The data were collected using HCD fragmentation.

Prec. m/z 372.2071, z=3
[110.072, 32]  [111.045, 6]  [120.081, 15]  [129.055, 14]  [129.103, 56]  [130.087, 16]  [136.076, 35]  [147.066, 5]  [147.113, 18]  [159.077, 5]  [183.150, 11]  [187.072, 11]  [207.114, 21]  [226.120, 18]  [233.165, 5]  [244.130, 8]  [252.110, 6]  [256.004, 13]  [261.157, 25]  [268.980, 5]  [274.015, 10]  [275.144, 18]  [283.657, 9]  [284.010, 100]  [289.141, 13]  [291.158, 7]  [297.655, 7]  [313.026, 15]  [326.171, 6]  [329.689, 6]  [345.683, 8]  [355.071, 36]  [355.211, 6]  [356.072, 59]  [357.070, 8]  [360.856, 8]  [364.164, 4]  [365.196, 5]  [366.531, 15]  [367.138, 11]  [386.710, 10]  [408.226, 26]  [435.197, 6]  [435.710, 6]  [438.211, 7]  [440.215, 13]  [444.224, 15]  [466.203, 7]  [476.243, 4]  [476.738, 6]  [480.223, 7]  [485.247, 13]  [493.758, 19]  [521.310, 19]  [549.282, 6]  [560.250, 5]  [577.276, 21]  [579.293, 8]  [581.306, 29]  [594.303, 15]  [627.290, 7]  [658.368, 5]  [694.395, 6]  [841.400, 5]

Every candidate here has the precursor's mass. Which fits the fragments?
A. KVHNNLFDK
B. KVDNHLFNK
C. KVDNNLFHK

B, KVDNHLFNK. b and y ions matched to peaks: 3 for A, 11 for B and 6 for C.

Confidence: 99%
Fragment annotation: 110.072 is imm(H) | 120.081 is imm(F) | 129.103 is y1-H2O | 130.087 is y1-NH3 | 147.113 is y1 | 244.130 is y2-NH3 | 261.157 is y2 | 289.141 is b5-NH3++ | 297.655 is b5++ | 326.171 is b3-NH3 | 329.689 is y5++ | 345.683 is b6-NH3++ | 365.196 is internal-NHL | 366.531 is precursor-NH3+++ | 367.138 is internal-DNH | 386.710 is y6++ | 408.226 is y3 | 435.710 is y7-NH3++ | 440.215 is b4-NH3 | 444.224 is y7++ | 466.203 is internal-VDNH | 476.243 is b8-NH3++ | 480.223 is internal-DNHL | 485.247 is y8-NH3++ | 493.758 is y8++ | 521.310 is y4 | 577.276 is b5-NH3 | 594.303 is b5 | 658.368 is y5